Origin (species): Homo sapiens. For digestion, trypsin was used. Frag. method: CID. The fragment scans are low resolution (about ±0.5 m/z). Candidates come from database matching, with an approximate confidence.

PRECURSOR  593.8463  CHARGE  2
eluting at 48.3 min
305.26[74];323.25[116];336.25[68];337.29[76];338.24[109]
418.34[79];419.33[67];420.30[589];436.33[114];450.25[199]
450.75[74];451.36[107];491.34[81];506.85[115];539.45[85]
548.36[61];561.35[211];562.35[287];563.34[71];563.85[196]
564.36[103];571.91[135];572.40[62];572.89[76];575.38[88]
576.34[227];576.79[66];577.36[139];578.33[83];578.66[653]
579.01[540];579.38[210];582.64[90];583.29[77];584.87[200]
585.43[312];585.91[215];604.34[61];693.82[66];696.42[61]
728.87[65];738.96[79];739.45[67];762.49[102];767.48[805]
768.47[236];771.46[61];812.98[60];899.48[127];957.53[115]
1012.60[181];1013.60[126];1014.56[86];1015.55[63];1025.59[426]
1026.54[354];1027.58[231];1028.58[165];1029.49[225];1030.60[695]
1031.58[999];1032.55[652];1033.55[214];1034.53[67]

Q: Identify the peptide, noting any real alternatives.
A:
#1 [+304.2071]-DALTGHLR (good, 95%)

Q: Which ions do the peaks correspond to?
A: 420.30 = b1, 491.34 = b2, 576.34 = a3, 583.29 = y5, 584.87 = precursor-H2O(2+), 604.34 = b3, 696.42 = y6, 762.49 = b5, 767.48 = y7, 768.47 = y7 13C, 899.48 = b6, 1012.60 = b7, 1013.60 = b7 13C

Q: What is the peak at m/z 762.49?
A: m/z 762.49 corresponds to b5, i.e. the first 5 residues (DALTG), charge 1+.